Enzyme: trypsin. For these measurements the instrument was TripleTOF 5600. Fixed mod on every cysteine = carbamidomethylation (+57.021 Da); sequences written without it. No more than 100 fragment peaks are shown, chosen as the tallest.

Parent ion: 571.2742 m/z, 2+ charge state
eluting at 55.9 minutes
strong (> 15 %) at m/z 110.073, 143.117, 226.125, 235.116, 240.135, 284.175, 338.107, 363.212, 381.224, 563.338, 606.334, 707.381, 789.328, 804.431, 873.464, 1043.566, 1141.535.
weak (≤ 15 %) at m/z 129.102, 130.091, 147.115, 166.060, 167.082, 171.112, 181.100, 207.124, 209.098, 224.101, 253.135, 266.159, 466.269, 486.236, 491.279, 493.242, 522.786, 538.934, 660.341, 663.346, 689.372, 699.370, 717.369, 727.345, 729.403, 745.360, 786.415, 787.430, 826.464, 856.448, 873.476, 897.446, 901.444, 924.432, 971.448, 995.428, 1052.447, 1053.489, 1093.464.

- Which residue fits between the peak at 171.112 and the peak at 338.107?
  The gap equals 166.995 and corresponds to serine (S) with phosphorylation, which has a residue mass of 166.998.

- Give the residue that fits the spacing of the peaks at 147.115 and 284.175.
  Measured gap 137.060 versus residue mass 137.059: a match to histidine (H).

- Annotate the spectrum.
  [(147.12, "y1"), (284.18, "y2"), (381.22, "y3"), (606.33, "y5"), (707.38, "y6"), (804.43, "y7"), (971.45, "y8"), (171.11, "b2"), (338.11, "b3"), (995.43, "b9"), (129.10, "y1-H2O"), (266.16, "y2-H2O"), (363.21, "y3-H2O"), (689.37, "y6-H2O"), (786.42, "y7-H2O"), (873.46, "y8-H3PO4"), (240.14, "b3-H3PO4"), (663.35, "b7-H3PO4"), (897.45, "b9-H3PO4"), (143.12, "a2"), (1141.54, "prec"), (207.12, "internal PH-CO"), (235.12, "internal PH"), (110.07, "imm(H)")]

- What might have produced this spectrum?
  GLS(ph)PTPQPHK (99%)